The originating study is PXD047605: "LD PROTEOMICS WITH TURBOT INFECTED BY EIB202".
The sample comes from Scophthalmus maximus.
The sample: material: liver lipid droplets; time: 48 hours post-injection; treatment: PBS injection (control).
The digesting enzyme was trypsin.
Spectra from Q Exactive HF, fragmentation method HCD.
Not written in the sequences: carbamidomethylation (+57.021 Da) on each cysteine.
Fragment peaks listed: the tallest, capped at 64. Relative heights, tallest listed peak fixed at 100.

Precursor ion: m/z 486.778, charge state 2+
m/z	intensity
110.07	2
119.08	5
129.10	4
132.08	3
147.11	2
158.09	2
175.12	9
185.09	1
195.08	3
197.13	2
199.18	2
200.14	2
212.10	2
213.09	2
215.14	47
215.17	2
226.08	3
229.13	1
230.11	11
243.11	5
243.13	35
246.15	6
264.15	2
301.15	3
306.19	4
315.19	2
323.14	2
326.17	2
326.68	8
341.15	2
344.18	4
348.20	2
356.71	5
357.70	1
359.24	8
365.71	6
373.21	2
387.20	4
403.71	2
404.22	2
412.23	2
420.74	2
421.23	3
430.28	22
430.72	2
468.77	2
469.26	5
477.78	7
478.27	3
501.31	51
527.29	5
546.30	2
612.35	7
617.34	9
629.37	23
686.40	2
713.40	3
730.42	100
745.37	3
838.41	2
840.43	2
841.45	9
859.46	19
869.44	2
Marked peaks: 175.12 is y1 +R | 246.15 is y2 +A | 359.24 is y3 +L | 430.28 is y4 +A | 501.31 is y5 +A | 629.37 is y6 +Q | 315.19 is y6²⁺ | 730.42 is y7 +T | 365.71 is y7²⁺ | 859.46 is y8 +E | 243.13 is b2 +LE | 344.18 is b3 +T | 158.09 is y1-NH3 | 229.13 is y2-NH3 | 612.35 is y6-NH3 | 713.40 is y7-NH3 | 356.71 is y7-H2O²⁺ | 841.45 is y8-H2O | 421.23 is y8-H2O²⁺ | 326.17 is b3-H2O | 215.14 is a2 | 212.10 is internal TQ-H2O | 230.11 is internal TQ | 301.15 is internal TQA
Match: LETQAALAR
Conf.: 0.99
Explained intensity: 76%
Bonds covered: 8 of 8
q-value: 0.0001
Order not shown by the fragments: none